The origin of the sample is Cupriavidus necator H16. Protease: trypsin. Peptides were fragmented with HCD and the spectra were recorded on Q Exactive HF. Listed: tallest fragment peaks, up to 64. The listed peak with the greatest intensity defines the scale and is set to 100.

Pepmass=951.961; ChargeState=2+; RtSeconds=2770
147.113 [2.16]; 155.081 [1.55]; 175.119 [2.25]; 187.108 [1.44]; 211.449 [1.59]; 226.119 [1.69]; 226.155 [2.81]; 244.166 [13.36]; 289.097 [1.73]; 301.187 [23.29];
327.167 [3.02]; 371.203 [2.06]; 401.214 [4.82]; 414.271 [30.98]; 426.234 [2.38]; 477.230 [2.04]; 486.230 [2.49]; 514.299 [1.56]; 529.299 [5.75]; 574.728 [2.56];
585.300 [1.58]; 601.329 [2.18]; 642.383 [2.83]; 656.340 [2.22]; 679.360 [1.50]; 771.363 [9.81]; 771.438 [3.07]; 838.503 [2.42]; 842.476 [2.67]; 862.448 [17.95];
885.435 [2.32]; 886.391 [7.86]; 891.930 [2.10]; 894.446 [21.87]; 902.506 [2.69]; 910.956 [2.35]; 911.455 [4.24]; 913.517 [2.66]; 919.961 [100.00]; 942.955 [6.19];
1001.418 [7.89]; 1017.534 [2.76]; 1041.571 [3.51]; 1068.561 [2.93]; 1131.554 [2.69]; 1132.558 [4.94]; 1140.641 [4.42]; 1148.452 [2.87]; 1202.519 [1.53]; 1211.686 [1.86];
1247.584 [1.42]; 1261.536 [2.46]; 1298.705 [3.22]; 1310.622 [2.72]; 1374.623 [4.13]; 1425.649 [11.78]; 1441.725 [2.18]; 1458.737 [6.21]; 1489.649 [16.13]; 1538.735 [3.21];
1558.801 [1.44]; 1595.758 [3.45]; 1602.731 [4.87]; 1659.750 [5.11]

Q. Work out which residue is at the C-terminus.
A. The residue is lysine (K).

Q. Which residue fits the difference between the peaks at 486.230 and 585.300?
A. Gap 99.070: valine (V), residue mass 99.068.

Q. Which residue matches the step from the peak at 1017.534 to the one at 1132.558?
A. The match is aspartate (D): gap 115.024, residue mass 115.027.

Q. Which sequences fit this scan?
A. DVRDVADDDM(ox)ILDIGPK (99%)

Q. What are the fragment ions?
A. 919.961 is p-CH4SO++; 414.271 is y4; 301.187 is y3; 894.446 is y16++; 862.448 is y16-CH4SO++; 1489.649 is b13; 244.166 is y2; 1425.649 is b13-CH4SO; 771.363 is b7; 1001.418 is b9; 886.391 is b8; 942.955 is p-H2O++; 529.299 is y5; 1659.750 is b15; 1132.558 is y10; 1602.731 is b14; 1374.623 is b12; 1595.758 is b15-CH4SO; 1538.735 is b14-CH4SO; 1068.561 is y10-CH4SO; 1148.452 is b10; 642.383 is y6; 226.155 is y2-H2O; 1017.534 is y9; 1310.622 is b12-CH4SO; 902.506 is y8; 574.728 is b10++; 486.230 is b4; 1261.536 is b11; 838.503 is y8-CH4SO; 885.435 is y16-H2O++; 656.340 is b6; 147.113 is y1; 371.203 is b3; 585.300 is b5; 155.081 is GP internal; 187.108 is a2; 1247.584 is y11

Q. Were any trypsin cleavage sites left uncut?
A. n = 1; after R3.

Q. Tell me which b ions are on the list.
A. b3, b4, b5, b6, b7, b8, b9, b10, b11, b12, b13, b14 and b15.

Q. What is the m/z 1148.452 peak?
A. m/z 1148.452 = b10; the first 10 residues (DVRDVADDDM), charge 1+.

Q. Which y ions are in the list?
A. y1, y2, y3, y4, y5, y6, y8, y9, y10, y11 and y16.